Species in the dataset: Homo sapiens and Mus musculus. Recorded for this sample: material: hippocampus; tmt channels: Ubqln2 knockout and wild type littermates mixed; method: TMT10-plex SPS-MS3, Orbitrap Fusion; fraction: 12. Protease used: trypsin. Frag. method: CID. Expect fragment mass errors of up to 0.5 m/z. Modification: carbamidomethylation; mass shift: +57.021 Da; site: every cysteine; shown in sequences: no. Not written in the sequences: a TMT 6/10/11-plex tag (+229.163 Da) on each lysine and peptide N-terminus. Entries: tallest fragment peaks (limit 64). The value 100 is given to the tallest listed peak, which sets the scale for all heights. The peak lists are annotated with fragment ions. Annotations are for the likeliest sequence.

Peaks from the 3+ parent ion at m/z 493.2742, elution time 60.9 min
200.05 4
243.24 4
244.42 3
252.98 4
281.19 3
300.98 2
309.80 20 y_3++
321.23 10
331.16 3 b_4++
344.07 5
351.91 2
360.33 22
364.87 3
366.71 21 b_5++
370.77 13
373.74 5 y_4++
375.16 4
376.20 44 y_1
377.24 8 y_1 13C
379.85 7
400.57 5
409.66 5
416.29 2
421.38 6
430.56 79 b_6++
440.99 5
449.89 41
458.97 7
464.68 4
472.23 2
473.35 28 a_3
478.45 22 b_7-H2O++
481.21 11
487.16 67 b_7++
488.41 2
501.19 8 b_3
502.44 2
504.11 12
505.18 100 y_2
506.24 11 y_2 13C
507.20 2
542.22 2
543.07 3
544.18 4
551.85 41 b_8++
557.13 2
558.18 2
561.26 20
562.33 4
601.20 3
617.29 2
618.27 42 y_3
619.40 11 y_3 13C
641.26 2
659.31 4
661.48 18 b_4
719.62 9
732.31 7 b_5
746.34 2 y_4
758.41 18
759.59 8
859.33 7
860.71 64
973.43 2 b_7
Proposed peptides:
* DGVCAQIEK	0.98
Chemical formula: C57[13C]8H110N14[15N]2O20S | Calculated monoisotopic mass: 1476.8012 Da | Error: -0.3 ppm | Backbone bonds with an ion: 6 of 8 | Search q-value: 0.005 | Residues whose order the peaks leave open: D1-V3